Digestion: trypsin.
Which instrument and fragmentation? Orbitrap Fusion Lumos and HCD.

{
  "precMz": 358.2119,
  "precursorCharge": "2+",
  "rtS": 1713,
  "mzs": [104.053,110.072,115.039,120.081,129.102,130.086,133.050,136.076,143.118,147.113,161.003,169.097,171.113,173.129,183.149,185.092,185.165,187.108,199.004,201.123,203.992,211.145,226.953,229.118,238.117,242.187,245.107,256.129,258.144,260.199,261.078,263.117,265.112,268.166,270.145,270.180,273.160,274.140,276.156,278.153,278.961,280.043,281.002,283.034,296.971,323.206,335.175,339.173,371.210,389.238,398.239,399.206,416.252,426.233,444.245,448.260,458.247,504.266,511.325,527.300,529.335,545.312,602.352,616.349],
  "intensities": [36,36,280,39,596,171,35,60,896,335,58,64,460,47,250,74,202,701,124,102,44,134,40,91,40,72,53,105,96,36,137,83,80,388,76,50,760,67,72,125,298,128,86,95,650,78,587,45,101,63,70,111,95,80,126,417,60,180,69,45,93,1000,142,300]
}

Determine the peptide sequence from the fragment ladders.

The precursor at m/z 358.2119, charge 2+, has a neutral mass of 714.409 Da.

y ions, from the C-terminus, starting at water plus a proton (19.018):
y1 147.113: +128.095 = K
y2 278.153: +131.040 = M
y3 335.175: +57.022 = G
y4 448.260: +113.085 = L/I
y5 545.312: +97.052 = P
y6 616.349: +71.037 = A
Whole peptide (MH+) minus the last y ion: 99.07 = V

With a proton (1.007) as the starting point, the b ladder from the N-terminus reads:
b2 171.113: +170.106 = a gap that may be A + V, or G + L/I (this step gives no order)
b3 268.166: +97.053 = P

Spectrum assigned to VAPLGMK (calc. 714.410 Da). Telling L from I takes more than these masses.

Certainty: confident, 99%
Fragment annotation: 104.053: Imm-M, 129.102: y1-H2O, 130.086: y1-NH3, 143.118: a2, 147.113: y1, 169.097: internal-AP, 171.113: b2, 183.149: internal-PL-CO, 211.145: internal-PL, 268.166: b3, 273.160: y5++, 278.153: y2, 335.175: y3, 399.206: internal-PLGM, 448.260: y4, 545.312: y5, 616.349: y6